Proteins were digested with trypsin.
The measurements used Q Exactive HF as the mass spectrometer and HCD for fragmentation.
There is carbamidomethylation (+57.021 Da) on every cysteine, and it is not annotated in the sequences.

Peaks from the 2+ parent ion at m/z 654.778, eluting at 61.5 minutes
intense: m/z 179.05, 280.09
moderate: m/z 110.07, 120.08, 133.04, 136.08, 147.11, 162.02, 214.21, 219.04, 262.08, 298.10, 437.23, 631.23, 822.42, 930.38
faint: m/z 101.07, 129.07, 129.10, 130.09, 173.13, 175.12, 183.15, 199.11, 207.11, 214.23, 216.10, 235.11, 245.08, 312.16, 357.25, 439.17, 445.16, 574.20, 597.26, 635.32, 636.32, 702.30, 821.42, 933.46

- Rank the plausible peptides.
  WIHCFEGVTC (high, 99%)

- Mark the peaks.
  y1 (179.05); y2 (280.09); b3 (437.23); b4 (597.26); b7 (930.38); y2-H2O (262.08); internal HC (298.10); internal HCF (445.16); internal HCFE (574.20); immonium H (110.07); immonium F (120.08); immonium C(cam) (133.04)

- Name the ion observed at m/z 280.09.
  m/z 280.09 is assigned as y2, that is, the last 2 residues (TC), charge 1+.

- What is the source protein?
  Guanine nucleotide-binding protein G(t) subunit alpha-1 (GNAT1, P04695, Bos taurus), residues 207 to 216 (other genes whose proteins hold it: 5).